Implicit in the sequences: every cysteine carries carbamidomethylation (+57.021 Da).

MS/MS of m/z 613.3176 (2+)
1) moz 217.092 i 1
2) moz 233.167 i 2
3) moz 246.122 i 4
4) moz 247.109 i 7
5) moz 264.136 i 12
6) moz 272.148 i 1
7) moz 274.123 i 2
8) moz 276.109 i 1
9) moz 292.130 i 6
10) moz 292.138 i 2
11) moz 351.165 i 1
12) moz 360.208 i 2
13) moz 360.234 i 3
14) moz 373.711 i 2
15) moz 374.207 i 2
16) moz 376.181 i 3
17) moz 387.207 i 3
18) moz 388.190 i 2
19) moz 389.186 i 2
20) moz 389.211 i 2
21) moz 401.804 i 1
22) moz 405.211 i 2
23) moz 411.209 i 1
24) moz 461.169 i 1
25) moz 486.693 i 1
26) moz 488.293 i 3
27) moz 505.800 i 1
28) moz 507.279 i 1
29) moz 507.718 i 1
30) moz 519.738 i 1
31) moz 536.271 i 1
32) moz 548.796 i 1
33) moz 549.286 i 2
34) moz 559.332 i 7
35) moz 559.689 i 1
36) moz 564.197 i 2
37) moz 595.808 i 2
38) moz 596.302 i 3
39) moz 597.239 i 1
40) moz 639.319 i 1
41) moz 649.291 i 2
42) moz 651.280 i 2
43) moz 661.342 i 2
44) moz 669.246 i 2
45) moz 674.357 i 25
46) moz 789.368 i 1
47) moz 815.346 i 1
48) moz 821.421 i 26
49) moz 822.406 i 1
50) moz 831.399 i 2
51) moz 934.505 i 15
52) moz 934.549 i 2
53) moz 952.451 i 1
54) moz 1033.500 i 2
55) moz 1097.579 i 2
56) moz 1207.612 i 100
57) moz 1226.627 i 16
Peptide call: QYIFDAQGKR
Reliability: firm, 99%
Modified residues: none
Calculated mass: 1224.6251 Da
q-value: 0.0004
Precursor neutral mass: 1224.621 Da
Residues the ladder does not order: G8-R10
Labelled peaks: {"264.136": "a2", "274.123": "b2-H2O", "292.130": "b2", "360.234": "y3", "387.207": "b3-H2O", "388.190": "b3-NH3", "405.211": "b3", "411.209": "y7^2", "488.293": "y4", "549.286": "y9^2", "559.332": "y5", "649.291": "b5-H2O", "674.357": "y6", "821.421": "y7", "934.505": "y8", "1033.500": "b9-H2O", "1097.579": "y9"}

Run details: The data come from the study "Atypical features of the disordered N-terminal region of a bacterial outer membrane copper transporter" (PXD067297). Origin (species): Caulobacter vibrioides NA1000. Recorded for this sample: strain: NA1000; medium: PYE. Proteins were proteolysed with trypsin. Analysis was carried out on timsTOF Pro.